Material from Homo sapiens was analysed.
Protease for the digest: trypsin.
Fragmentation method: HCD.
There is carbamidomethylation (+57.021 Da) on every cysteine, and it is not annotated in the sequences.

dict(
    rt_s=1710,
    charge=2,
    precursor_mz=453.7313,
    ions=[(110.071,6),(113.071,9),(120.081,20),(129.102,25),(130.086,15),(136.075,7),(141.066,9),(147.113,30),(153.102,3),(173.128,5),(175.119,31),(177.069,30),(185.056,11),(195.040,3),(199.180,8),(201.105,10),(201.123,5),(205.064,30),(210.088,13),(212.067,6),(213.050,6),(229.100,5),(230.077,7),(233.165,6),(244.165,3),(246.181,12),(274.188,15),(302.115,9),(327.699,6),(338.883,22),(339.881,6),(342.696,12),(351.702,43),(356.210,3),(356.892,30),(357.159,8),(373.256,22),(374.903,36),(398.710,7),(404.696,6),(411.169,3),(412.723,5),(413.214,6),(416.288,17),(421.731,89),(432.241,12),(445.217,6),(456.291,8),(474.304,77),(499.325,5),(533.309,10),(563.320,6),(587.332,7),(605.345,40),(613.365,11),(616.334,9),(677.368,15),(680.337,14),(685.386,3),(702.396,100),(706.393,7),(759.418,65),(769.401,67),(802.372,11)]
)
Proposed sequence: M(+15.99)GPMTVVR
P(correct): 0.99
Lower-ranked matches: none found
Modified residues: oxidation on M1
Calculated monoisotopic mass: 905.4463 Da
Precursor error: +1.9 ppm
Matched intensity: 55%
Taxon: Homo sapiens
Measured neutral mass: 905.448 Da
Residues the ladder does not order: none
Labelled peaks: 702.396 [y6], 421.731 [p-CH4SO++], 474.304 [y4], 759.418 [y7], 351.702 [y6++], 605.345 [y5], 175.119 [y1], 205.064 [b2], 177.069 [a2], 373.256 [y3], 274.188 [y2], 342.696 [y6-H2O++], 201.105 [internal PM-CO], 141.066 [b2-CH4SO], 302.115 [b3], 456.291 [y4-H2O], 587.332 [y5-H2O], 445.217 [p-NH3++], 229.100 [internal PM], 173.128 [internal TV-CO], 201.123 [internal TV]